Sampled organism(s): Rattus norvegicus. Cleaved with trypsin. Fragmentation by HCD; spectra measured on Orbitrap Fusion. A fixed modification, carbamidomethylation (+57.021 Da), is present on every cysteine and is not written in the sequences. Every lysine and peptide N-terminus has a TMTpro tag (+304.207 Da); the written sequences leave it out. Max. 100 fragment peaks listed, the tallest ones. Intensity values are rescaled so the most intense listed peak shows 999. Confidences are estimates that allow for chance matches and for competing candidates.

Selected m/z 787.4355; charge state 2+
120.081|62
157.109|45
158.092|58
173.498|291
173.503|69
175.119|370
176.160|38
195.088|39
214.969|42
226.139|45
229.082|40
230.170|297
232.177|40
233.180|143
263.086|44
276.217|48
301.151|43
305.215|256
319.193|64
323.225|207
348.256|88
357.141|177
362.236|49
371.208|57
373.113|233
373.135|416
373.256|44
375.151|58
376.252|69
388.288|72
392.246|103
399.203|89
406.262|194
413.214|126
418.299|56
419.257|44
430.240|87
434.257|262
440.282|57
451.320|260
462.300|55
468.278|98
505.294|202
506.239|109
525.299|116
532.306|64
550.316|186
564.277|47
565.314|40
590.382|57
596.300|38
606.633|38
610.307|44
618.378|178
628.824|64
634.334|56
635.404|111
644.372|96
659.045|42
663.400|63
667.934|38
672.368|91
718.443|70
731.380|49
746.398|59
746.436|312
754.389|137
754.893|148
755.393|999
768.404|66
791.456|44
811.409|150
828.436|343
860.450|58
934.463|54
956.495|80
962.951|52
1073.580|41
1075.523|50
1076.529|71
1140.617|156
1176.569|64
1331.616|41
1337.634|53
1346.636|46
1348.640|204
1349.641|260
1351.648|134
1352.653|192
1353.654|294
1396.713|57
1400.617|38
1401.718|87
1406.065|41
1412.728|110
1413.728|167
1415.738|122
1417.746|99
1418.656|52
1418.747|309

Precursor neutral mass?
1572.856 Da, from (m/z − 1.00728) × 2.

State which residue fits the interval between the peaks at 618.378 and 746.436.
That is a gap of 128.058, so it matches glutamine (Q) (residue mass 128.059).

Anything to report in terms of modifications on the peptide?
Modifications to report: none.

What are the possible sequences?
#1 EALQPPGFPSAR - secure

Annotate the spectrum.
175.12  y1
430.24  y4
634.33  y6
731.38  y7
828.44  y8
956.50  y9
1140.62  y11
434.26  b1
505.29  b2
618.38  b3
746.44  b4
157.11  y1-H2O
158.09  y1-NH3
413.21  y4-NH3
811.41  y8-NH3
406.26  a1
590.38  a3
718.44  a4
399.20  internal PPGF
120.08  imm. F
305.22  whole tag

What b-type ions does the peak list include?
b1, b2, b3 and b4.

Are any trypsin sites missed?
No site was missed.

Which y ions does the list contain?
y1, y4, y6, y7, y8, y9 and y11.